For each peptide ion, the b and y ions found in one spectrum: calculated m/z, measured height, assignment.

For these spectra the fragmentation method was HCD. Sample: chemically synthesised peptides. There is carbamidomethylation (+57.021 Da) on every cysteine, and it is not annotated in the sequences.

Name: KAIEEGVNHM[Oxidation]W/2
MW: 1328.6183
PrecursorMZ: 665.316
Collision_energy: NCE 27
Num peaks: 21
200.139 12 b2
205.097 2 y1
313.223 17 b3
352.133 34 y2
442.266 10 b4
489.191 13 y3
489.754 44 b9(2+)
563.271 100 b10(2+)
565.750 2 y9(2+)
571.309 11 b5
603.234 12 y4
628.330 2 b6
702.303 3 y5
727.398 9 b7
759.324 14 y6
841.441 11 b8
888.367 11 y7
978.500 21 b9
1017.409 14 y8
1130.494 16 y9
1201.531 14 y10

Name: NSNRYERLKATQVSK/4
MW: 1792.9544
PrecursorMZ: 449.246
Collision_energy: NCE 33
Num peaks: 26
147.113 53 y1
167.110 1 y3(2+)
202.082 5 b2
231.140 2 y4(2+)
234.145 74 y2
281.663 5 y5(2+)
333.213 50 y3
344.217 4 y9(3+)
381.229 2 y7(2+)
411.555 5 b10(3+)
445.237 96 b11(3+)
460.720 6 b7(2+)
461.272 16 y4
517.262 9 b8(2+)
520.946 4 b13(3+)
531.634 18 y13(3+)
549.957 4 b14(3+)
560.644 100 y14(3+)
562.320 15 y5
580.343 5 y10(2+)
581.310 26 b9(2+)
616.828 10 b10(2+)
633.357 6 y6
661.875 5 y11(2+)
667.352 10 b11(2+)
731.381 21 b12(2+)

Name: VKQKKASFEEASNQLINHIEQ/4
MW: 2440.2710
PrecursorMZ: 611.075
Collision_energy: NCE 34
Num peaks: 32
147.076 100 y1
228.171 25 b2
276.119 3 y2
356.229 17 b3
389.203 3 y3
392.552 3 b10(3+)
416.231 4 b11(3+)
445.242 3 b12(3+)
459.282 3 b8(2+)
483.256 11 b13(3+)
484.324 6 b4
523.803 18 b9(2+)
525.942 8 b14(3+)
526.262 15 y4
563.637 4 b15(3+)
588.325 43 b10(2+)
601.332 8 b16(3+)
612.419 6 b5
623.843 57 b11(2+)
640.305 15 y5
667.359 45 b12(2+)
698.347 6 y12(2+)
724.381 46 b13(2+)
753.389 28 y6
788.410 46 b14(2+)
844.952 8 b15(2+)
866.473 11 y7
901.494 4 b16(2+)
958.515 7 b17(2+)
1046.599 6 b9
1175.642 7 b10
1246.679 5 b11

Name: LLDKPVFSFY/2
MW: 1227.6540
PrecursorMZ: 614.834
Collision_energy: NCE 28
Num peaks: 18
182.081 74 y1
227.175 31 b2
329.150 68 y2
342.202 8 b3
416.182 7 y3
450.763 10 b8(2+)
470.297 5 b4
524.297 2 b9(2+)
563.250 5 y4
567.350 2 b5
666.419 19 b6
759.371 15 y6
813.487 32 b7
887.466 9 y7
900.519 100 b8
1002.493 89 y8
1047.587 60 b9
1115.577 19 y9

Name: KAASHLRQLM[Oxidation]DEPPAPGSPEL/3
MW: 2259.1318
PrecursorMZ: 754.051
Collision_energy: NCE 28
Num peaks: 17
132.102 3 y1
261.145 4 y2
358.197 78 y3
445.229 7 y4
599.304 47 y6
634.332 9 b11(2+)
698.854 17 b12(2+)
747.380 17 b13(2+)
795.906 12 b14(2+)
831.425 100 b15(2+)
864.446 4 y9
879.951 3 b16(2+)
908.462 9 b17(2+)
951.973 33 y17(2+)
1065.026 3 b20(2+)
1267.658 3 b11
1396.700 5 b12

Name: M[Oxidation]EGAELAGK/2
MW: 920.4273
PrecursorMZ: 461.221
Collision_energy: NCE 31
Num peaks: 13
147.113 21 y1
204.134 64 y2
275.171 65 y3
277.085 26 b2
334.107 9 b3
388.255 59 y4
405.144 4 b4
517.298 23 y5
534.186 5 b5
588.335 18 y6
645.357 100 y7
647.271 2 b6
774.399 28 y8

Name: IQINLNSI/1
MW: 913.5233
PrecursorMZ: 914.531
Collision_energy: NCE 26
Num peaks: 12
219.134 1 y2
242.150 71 b2
333.177 16 y3
355.234 29 b3
446.261 9 y4
469.277 100 b4
560.304 30 y5
582.361 89 b5
673.388 34 y6
696.404 36 b6
783.436 35 b7
801.446 5 y7